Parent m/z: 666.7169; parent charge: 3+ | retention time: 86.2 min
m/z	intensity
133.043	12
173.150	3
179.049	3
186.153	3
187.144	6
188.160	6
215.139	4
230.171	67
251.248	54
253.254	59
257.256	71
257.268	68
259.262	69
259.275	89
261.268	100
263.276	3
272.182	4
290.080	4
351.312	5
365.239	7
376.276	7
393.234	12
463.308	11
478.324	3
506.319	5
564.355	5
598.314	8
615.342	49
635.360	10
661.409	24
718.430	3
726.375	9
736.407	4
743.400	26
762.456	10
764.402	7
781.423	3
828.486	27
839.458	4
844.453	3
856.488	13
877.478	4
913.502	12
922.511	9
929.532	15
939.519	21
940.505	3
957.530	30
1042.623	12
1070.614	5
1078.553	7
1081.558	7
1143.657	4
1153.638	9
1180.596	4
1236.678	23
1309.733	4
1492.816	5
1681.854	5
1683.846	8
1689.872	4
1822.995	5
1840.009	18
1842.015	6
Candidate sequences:
* [+229.1629]-YLEEK[+229.1629]DTPTSK[+229.1629]	0.90
Modified residues: a TMT 6/10/11-plex tag on the N-terminus, a TMT 6/10/11-plex tag on K5 and a TMT 6/10/11-plex tag on K11
Elemental formula: C81[13C]12H151N16[15N]3O28
Calculated monoisotopic mass: 1997.1290 Da
Error: -0.0 ppm
Cleavages seen: 10 of 10
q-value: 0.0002
From protein: Vitellogenin (MGAL_10B083961, A0A8B6F3S5)
Location: 2115-2125
Labelled peaks:
133.043	12	?
173.150	3	?
179.049	3	?
186.153	3	?
187.144	6	?
188.160	6	?
215.139	4	?
230.171	67	tag ion
251.248	54	?
253.254	59	?
257.256	71	?
257.268	68	?
259.262	69	?
259.275	89	?
261.268	100	?
263.276	3	?
272.182	4	?
290.080	4	?
351.312	5	?
365.239	7	a1
376.276	7	y1
393.234	12	b1
463.308	11	y2
478.324	3	a2
506.319	5	b2
564.355	5	y3
598.314	8	?
615.342	49	?
635.360	10	b3
661.409	24	y4
718.430	3	?
726.375	9	?
736.407	4	a4
743.400	26	?
762.456	10	y5
764.402	7	b4
781.423	3	?
828.486	27	?
839.458	4	?
844.453	3	?
856.488	13	?
877.478	4	y6
913.502	12	?
922.511	9	?
929.532	15	?
939.519	21	?
940.505	3	?
957.530	30	?
1042.623	12	?
1070.614	5	?
1078.553	7	?
1081.558	7	?
1143.657	4	?
1153.638	9	?
1180.596	4	?
1236.678	23	b6
1309.733	4	?
1492.816	5	y9
1681.854	5	?
1683.846	8	?
1689.872	4	?
1822.995	5	?
1840.009	18	?
1842.015	6	?

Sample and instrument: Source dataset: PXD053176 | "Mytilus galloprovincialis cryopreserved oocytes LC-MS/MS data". Origin (species): Mytilus galloprovincialis. The sample: material: oocytes; multiplexed conditions: seawater control, DMSO 1.5 M, ethylene glycol 1.5 M, each cryoprotectant with flash freezing or monitored slow freezing; fraction: 6. Protease used: trypsin. MS/MS acquired on LTQ Orbitrap Elite.